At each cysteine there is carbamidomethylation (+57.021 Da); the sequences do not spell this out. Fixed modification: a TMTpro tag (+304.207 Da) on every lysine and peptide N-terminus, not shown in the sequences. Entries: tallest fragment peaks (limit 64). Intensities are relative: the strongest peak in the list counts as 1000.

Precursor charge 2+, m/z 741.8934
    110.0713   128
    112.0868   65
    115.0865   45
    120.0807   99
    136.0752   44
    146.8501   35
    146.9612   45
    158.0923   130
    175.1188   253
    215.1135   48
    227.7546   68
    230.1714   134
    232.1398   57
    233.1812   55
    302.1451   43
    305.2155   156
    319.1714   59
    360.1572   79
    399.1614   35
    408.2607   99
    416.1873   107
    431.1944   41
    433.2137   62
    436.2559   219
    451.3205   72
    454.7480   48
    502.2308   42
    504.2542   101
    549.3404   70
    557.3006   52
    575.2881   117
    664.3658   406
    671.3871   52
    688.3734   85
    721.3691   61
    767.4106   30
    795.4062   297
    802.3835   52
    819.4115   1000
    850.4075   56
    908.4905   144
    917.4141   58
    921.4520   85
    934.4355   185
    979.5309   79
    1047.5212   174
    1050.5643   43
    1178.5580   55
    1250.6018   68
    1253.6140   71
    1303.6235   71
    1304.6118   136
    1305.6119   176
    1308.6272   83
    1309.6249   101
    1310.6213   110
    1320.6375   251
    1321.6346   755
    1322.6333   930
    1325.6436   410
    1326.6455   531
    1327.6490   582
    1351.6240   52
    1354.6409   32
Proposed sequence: MIDMLAANSGR 0.99
Modified residues: only the fixed ones | Theoretical neutral mass: 1481.7655 Da | Intensity explained: 43% | Backbone bonds with an ion: 10 of 10 | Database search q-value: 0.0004 | Protein's organism: Homo sapiens | Neutral mass: 1481.772 Da | Order not shown by the fragments: none
Assigned peaks:
- y1, 175.1188
- y2, 232.1398
- y3, 319.1714
- y4, 433.2137
- y5, 504.2542
- y6, 575.2881
- y7, 688.3734
- y8, 819.4115
- y9, 934.4355
- y10, 1047.5212
- b1, 436.2559
- b2, 549.3404
- b3, 664.3658
- b4, 795.4062
- b5, 908.4905
- b6, 979.5309
- b7, 1050.5643
- y1-17, 158.0923
- y2-17, 215.1135
- y3-17, 302.1451
- y4-17, 416.1873
- y8-17, 802.3835
- y9-17, 917.4141
- a1, 408.2607
- a4, 767.4106
- internal-IDM, 360.1572
- internal-DMLA, 431.1944
- imm(R-17), 112.0868
- tag ion, 305.2155

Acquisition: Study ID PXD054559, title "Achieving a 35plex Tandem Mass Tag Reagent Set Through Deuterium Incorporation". Organism of origin: Homo sapiens. The study extends TMTpro isobaric tagging to a 35-plex set by adding deuterium-containing reporter variants, normalising non-deuterated and deuterated channels as separate sub-plexes joined by a bridge channel. The approach was applied to compare protein expression between human cell lines and to a cysteine chemoproteomics experiment for compounds binding Pin1 cysteine-113. Sample details: material: cells. Proteolysis: trypsin. MS2 fragmentation method: HCD.